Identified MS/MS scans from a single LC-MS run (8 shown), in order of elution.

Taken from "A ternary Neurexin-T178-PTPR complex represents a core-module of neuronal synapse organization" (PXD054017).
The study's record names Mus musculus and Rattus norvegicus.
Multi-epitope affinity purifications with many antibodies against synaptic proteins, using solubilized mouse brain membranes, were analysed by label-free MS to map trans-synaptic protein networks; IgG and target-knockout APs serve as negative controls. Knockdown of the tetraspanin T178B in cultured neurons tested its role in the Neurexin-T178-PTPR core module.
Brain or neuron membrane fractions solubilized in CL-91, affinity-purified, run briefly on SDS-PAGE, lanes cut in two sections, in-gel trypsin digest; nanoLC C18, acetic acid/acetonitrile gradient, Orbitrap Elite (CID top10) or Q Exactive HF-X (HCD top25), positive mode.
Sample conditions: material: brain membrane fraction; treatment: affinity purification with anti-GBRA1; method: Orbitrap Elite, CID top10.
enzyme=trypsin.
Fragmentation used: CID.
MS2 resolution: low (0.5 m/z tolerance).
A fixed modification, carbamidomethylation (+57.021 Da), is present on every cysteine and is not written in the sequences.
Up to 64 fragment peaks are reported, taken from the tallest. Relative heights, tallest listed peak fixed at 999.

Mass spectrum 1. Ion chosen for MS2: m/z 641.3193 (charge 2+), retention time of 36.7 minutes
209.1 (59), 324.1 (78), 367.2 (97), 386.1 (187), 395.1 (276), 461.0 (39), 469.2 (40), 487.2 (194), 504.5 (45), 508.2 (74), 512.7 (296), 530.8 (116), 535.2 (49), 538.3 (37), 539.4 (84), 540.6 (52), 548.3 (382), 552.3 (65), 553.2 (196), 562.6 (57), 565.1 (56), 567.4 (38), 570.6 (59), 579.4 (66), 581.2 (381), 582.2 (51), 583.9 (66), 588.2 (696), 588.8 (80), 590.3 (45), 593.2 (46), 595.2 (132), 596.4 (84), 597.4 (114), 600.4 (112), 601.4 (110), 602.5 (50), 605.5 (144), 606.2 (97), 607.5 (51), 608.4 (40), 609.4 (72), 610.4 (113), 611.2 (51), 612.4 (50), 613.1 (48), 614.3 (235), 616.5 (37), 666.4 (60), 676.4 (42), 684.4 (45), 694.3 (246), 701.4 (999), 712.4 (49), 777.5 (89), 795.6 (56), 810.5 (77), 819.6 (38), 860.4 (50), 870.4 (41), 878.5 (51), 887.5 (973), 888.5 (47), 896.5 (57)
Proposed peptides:
#1 ADAHWITTPNR 0.99
Molecular formula: C56H84N18O17; Matched intensity: 62%; Order not fixed by the main ion series: A1-D2, P9-R11
Ion assignments: {"y(3)": 386.1, "y(4)": 487.2, "y(5)": 588.2, "y(6)": 701.4, "y(7)": 887.5, "y(8)(2+)": 512.7, "y(9)(2+)": 548.3, "b(4)": 395.1, "b(5)": 581.2, "b(6)": 694.3, "b(8)": 896.5, "y(4)-H2O": 469.2, "y(6)-NH3": 684.4, "y(7)-NH3": 870.4, "y(9)-H2O(2+)": 539.4, "a(4)": 367.2, "a(5)": 553.2, "b(5) M+1": 582.2, "y(7) M+1": 888.5}

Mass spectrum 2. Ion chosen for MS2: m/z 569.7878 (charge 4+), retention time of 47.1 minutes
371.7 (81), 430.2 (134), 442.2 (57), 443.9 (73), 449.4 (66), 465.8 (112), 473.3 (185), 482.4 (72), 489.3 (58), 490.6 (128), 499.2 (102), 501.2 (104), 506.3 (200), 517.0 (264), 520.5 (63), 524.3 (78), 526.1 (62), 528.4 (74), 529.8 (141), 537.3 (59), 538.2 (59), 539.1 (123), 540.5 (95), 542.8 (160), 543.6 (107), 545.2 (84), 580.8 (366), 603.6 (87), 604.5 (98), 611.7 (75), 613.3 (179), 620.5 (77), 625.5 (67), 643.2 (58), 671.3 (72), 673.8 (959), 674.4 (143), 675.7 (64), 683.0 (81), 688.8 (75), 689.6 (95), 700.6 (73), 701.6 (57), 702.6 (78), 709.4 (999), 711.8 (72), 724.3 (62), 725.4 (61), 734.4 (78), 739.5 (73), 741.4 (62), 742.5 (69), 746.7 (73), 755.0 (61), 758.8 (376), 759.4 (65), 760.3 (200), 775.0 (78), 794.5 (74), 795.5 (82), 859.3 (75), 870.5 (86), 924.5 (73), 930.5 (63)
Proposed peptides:
#1 ASQDVSTAVAWYQQKPGQSPK 0.99
Molecular formula: C100H154N28O33; Matched intensity: 48%; From protein: Immunoglobulin kappa chain variable 6-25 (Igkv6-25, A0A140T8N7); Position in protein: 45-65; Order not fixed by the main ion series: A1-V5, S6-T7, Y12-Q14, P16-K21
Ion assignments: {"y(6)": 613.3, "y(7)": 741.4, "y(10)(2+)": 580.8, "y(11)(2+)": 673.8, "y(12)(2+)": 709.4, "y(13)(2+)": 758.8, "y(14)(2+)": 794.5, "b(5)": 501.2, "b(8)": 760.3, "b(9)": 859.3, "b(10)": 930.5, "b(10)(2+)": 465.8, "b(7)-H2O": 671.3, "y(12)(3+) or a(5)": 473.3, "y(5)-NH3 or y(9)(2+)": 499.2}

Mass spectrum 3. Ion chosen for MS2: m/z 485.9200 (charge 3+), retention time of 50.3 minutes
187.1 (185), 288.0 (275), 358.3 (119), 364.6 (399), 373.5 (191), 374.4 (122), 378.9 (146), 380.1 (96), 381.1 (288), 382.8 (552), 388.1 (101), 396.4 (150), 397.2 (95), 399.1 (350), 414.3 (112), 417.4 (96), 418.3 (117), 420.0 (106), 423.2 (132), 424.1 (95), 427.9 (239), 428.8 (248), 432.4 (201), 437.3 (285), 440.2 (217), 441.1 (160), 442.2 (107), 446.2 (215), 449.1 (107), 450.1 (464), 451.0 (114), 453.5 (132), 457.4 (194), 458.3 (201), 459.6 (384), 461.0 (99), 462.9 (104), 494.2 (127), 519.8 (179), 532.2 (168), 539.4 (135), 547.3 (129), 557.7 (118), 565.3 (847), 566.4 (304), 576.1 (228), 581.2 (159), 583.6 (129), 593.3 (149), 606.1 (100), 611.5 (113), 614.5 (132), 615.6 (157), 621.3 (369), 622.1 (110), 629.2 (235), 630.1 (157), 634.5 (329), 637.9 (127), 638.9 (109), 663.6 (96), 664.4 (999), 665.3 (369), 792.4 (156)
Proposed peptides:
#1 STTQNPYVAALYK 0.99
Molecular formula: C66H102N16O21; Matched intensity: 33%; From protein: Phospholipid phosphatase 3 (Plpp3, Q99JY8); Position in protein: 117-129; Order not fixed by the main ion series: S1-T2, T3-Q4, L11-K13
Ion assignments: {"y(3)": 423.2, "y(4)": 494.2, "y(5)": 565.3, "y(6)": 664.4, "y(7)(2+)": 414.3, "y(8)(2+)": 462.9, "y(9)(2+)": 519.8, "y(11)(2+)": 634.5, "b(5)": 532.2, "b(6)": 629.2, "b(7)": 792.4, "b(8)(2+)": 446.2, "y(5)-H2O": 547.3, "y(5) M+1": 566.4, "y(6) M+1": 665.3}

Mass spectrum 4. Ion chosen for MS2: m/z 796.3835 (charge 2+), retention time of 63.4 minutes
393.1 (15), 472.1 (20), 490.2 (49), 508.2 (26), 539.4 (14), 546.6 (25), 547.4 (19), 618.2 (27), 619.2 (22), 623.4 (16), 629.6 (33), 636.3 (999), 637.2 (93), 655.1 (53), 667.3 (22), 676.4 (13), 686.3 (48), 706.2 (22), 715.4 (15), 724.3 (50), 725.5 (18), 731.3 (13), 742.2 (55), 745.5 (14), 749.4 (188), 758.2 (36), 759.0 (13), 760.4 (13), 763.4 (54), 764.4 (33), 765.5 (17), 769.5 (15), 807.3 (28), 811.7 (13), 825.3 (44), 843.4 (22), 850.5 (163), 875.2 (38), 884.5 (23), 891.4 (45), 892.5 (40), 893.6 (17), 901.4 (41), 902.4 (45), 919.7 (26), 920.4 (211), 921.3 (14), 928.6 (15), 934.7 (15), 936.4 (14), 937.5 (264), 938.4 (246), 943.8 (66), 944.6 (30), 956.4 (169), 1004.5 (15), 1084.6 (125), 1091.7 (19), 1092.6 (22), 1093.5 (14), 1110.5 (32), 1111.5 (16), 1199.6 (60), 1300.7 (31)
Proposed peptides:
#1 GSFTDFSTIPSSAFK 0.99
Molecular formula: C73H106N16O24; Matched intensity: 61%; From protein: LHFPL tetraspan subfamily member 4 protein (Lhfpl4, Q5U4E0); Position in protein: 79-93; Order not fixed by the main ion series: G1-F3, T4-D5, P10-K15
Ion assignments: {"y(6)": 636.3, "y(7)": 749.4, "y(8)": 850.5, "y(9)": 937.5, "y(10)": 1084.6, "y(12)": 1300.7, "b(5)": 508.2, "b(6)": 655.1, "b(7)": 742.2, "b(8)": 843.4, "b(9)": 956.4, "y(6)-H2O": 618.2, "y(9)-NH3": 920.4, "b(5)-H2O": 490.2, "b(8)-H2O": 825.3, "y(9)-NH3 M+1": 921.3}

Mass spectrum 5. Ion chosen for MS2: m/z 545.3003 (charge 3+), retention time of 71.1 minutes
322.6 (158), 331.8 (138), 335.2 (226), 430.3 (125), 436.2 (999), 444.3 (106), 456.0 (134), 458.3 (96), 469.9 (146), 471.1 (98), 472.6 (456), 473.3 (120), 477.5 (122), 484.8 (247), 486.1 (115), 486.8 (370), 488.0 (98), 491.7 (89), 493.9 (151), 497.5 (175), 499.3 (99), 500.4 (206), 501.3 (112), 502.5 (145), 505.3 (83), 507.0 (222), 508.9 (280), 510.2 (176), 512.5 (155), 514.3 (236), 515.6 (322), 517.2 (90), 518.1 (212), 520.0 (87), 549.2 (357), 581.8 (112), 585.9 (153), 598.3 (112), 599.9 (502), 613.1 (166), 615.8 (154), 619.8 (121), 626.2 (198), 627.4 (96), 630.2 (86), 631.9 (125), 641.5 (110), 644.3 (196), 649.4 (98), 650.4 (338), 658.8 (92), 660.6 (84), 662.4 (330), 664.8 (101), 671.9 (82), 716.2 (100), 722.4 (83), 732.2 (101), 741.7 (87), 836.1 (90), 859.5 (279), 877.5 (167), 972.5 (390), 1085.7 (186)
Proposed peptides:
#1 YAHALVFGILLTCR 0.90
Molecular formula: C76H120N20O18S; Matched intensity: 38%; Order not fixed by the main ion series: Y1-H3, A4-G8, C13-R14
Ion assignments: {"y(2)": 335.2, "y(3)": 436.2, "y(4)": 549.2, "y(5)": 662.4, "y(5)(2+)": 331.8, "y(11)(2+)": 631.9, "b(8)": 859.5, "b(8)(2+)": 430.3, "b(9)": 972.5, "b(9)(2+)": 486.8, "b(10)": 1085.7, "b(11)(2+)": 599.9, "b(12)(2+)": 650.4, "b(12)-H2O(2+)": 641.5}

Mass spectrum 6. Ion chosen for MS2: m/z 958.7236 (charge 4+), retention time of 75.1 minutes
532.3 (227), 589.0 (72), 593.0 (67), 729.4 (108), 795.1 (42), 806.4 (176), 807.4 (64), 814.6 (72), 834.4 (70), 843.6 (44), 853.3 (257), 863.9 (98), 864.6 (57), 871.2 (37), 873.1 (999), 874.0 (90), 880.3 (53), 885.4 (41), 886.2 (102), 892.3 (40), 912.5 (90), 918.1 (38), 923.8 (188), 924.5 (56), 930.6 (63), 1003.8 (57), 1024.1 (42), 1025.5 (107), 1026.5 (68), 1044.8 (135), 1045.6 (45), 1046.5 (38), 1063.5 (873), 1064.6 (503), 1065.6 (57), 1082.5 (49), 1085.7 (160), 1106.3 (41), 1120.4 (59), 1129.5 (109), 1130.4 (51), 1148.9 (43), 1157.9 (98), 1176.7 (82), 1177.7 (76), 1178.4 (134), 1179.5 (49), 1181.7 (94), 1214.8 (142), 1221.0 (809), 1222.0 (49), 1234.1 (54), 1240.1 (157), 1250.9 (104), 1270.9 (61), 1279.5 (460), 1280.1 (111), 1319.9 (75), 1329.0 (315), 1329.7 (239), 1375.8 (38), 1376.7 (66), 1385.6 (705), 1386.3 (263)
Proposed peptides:
#1 (pyro)-QENKDFVGTTVSSVLRPGGDVSGWGVLPCPVAHTQGP 0.90
Molecular formula: C168H259N47O54S; Matched intensity: 65%; From protein: LHFPL tetraspan subfamily member 4 protein (Lhfpl4, Q5U4E0); Position in protein: 211-247; Order not fixed by the main ion series: Q1-S13, V14-R16, P17-V21, P28-C29, P30-Q35, G36-P37
Ion assignments: {"y(8)": 806.4, "y(10)": 1063.5, "y(10)(2+)": 532.3, "y(11)": 1176.7, "y(11)(2+)": 589.0, "y(21)(2+)": 1044.8, "b(13)": 1376.7, "b(16)(2+)": 873.1, "b(21)(2+)": 1085.7, "b(22)(2+)": 1129.5, "b(23)(2+)": 1157.9, "b(24)(2+)": 1250.9, "b(25)(2+)": 1279.5, "b(25)(3+)": 853.3, "b(26)(2+)": 1329.0, "b(26)(3+)": 886.2, "b(27)(2+)": 1385.6, "b(35)(3+)": 1221.0, "y(8) M+1": 807.4, "y(10) M+1": 1064.6, "y(11) M+1": 1177.7}

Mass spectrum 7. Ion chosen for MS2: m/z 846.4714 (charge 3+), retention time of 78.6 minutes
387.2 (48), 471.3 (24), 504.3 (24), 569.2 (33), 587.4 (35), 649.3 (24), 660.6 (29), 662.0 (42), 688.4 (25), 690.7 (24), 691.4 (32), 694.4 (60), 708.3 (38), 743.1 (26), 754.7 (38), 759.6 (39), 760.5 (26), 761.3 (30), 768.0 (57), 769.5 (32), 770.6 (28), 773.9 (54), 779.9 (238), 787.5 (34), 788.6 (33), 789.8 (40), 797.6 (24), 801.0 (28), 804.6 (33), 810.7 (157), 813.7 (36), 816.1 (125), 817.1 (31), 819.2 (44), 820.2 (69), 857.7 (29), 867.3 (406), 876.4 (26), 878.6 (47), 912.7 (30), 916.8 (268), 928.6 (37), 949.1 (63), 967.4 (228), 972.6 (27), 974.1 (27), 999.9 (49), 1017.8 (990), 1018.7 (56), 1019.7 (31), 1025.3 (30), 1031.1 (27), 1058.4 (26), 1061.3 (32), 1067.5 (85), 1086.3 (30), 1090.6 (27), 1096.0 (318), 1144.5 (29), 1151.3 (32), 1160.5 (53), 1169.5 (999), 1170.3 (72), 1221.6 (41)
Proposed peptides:
#1 TVFGVTTVLTMTTLSISARNSLPK 0.90
Molecular formula: C112H193N29O35S; Matched intensity: 67%; Order not fixed by the main ion series: T1-V2, T10-M11, T12-K24
Ion assignments: {"y(13)(2+)": 694.4, "y(15)(2+)": 810.7, "y(16)(2+)": 867.3, "y(17)(2+)": 916.8, "y(18)(2+)": 967.4, "y(19)(2+)": 1017.8, "y(20)(2+)": 1067.5, "y(21)(2+)": 1096.0, "y(22)(2+)": 1169.5, "y(22)(3+)": 779.9, "b(5)": 504.3, "b(4)-H2O": 387.2, "b(7)-H2O": 688.4, "b(8)-H2O": 787.5}

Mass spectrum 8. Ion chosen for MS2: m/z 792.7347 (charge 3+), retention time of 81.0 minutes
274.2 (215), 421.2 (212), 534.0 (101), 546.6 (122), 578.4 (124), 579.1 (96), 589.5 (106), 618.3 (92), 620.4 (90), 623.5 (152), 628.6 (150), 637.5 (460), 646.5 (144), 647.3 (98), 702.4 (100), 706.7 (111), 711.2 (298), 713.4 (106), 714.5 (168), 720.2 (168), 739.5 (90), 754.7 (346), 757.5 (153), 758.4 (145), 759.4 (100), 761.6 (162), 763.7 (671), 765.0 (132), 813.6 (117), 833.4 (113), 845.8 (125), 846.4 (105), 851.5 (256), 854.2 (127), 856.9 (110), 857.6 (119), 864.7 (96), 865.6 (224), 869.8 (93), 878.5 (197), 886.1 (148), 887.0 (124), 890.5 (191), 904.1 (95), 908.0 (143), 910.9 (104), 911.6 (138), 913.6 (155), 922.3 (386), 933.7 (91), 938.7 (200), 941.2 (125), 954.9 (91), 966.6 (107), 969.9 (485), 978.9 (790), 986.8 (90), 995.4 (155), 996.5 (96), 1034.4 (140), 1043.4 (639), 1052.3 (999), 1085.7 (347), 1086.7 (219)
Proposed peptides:
#1 GRIYQGTEADSIFSGFLIFPSA 0.90
Molecular formula: C110H162N26O33; Matched intensity: 48%; Order not fixed by the main ion series: G1-Q5, G6-I12, G15-F16, P20-A22
Ion assignments: {"y(3)": 274.2, "y(4)": 421.2, "y(8)": 851.5, "y(9)": 938.7, "y(10)": 1085.7, "b(5)": 618.3, "b(12)(2+)": 646.5, "b(13)(2+)": 720.2, "b(14)(2+)": 763.7, "b(16)(2+)": 865.6, "b(17)(2+)": 922.3, "b(18)(2+)": 978.9, "b(19)(2+)": 1052.3, "b(12)-H2O(2+)": 637.5, "b(19)-H2O(2+)": 1043.4, "y(10) M+1": 1086.7}